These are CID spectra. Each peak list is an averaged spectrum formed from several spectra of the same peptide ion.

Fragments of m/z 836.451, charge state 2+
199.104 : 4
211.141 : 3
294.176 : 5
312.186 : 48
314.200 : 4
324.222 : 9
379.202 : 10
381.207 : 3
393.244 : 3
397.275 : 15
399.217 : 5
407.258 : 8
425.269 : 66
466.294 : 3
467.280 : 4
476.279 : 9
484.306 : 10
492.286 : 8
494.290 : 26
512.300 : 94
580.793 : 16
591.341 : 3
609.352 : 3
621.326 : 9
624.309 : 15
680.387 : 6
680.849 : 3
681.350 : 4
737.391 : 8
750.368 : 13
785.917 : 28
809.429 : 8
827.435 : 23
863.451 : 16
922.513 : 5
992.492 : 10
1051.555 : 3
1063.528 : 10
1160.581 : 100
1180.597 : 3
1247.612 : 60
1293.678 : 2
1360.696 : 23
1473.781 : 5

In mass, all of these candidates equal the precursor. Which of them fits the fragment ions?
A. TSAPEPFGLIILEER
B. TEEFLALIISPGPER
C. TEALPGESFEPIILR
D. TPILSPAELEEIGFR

The answer is TPILSPAELEEIGFR, option D. The matched b and y ions number 1 for A, 1 for B, 1 for C and 27 for D.

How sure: near certain
Peak labels: [(199.104, "b2"), (211.141, "PI internal"), (294.176, "b3-H2O"), (312.186, "b3"), (314.200, "ILS internal"), (324.222, "PIL internal"), (379.202, "y3"), (397.275, "a4"), (407.258, "b4-H2O"), (425.269, "b4"), (484.306, "a5"), (492.286, "y4"), (494.290, "b5-H2O"), (512.300, "b5"), (580.793, "y10^2"), (591.341, "b6-H2O"), (609.352, "b6"), (621.326, "y5"), (624.309, "y11^2"), (680.387, "b7"), (680.849, "y12^2"), (681.350, "y12^2 M+1"), (737.391, "y13^2"), (750.368, "y6"), (785.917, "y14^2"), (809.429, "b8"), (827.435, "prec-H2O^2"), (863.451, "y7"), (922.513, "b9"), (992.492, "y8"), (1051.555, "b10"), (1063.528, "y9"), (1160.581, "y10"), (1180.597, "b11"), (1247.612, "y11"), (1293.678, "b12"), (1360.696, "y12"), (1473.781, "y13")]